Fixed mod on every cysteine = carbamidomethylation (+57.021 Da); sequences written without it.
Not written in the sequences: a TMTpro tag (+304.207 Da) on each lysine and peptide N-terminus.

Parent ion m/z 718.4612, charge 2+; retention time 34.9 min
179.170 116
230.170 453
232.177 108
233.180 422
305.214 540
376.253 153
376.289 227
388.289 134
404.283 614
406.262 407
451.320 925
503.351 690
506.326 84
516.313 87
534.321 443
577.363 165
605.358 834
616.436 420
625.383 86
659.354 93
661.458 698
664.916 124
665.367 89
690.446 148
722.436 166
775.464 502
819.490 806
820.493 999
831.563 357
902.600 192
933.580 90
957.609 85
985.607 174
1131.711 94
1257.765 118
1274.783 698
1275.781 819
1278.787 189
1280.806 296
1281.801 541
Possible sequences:
- TQALGPLK - 95%
PTMs: only the fixed ones; Precursor error: +1.6 ppm; Share of listed intensity explained: 39%; Cleavages seen: 5 of 7; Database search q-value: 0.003; Taxon: Homo sapiens
Peak labels: {"451.32": "y1", "661.46": "y3", "831.56": "y5", "902.60": "y6", "406.26": "b1", "534.32": "b2", "605.36": "b3", "775.46": "b5", "985.61": "b7", "516.31": "b2-H2O", "506.33": "a2", "577.36": "a3", "957.61": "a7", "305.21": "intact tag"}

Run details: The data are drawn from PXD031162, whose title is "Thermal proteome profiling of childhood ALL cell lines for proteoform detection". The sample derives from Homo sapiens. Cells heated 3 min at 8 temperatures (41–63 °C), freeze-thaw lysis, soluble fraction digested with Lys-C/trypsin, TMTpro 16-plex labeled (two cell lines per set), HiRIEF fractionation (pI 3-10), nanoLC C18 on Q Exactive HF, DDA top5 HCD. The sample: material: cells; health: childhood B cell precursor acute lymphoblastic leukemia; extract: soluble protein after heat treatment; fraction: 56. The proteins were cleaved with trypsin. Acquisition details: instrument Q Exactive HF, fragmentation HCD.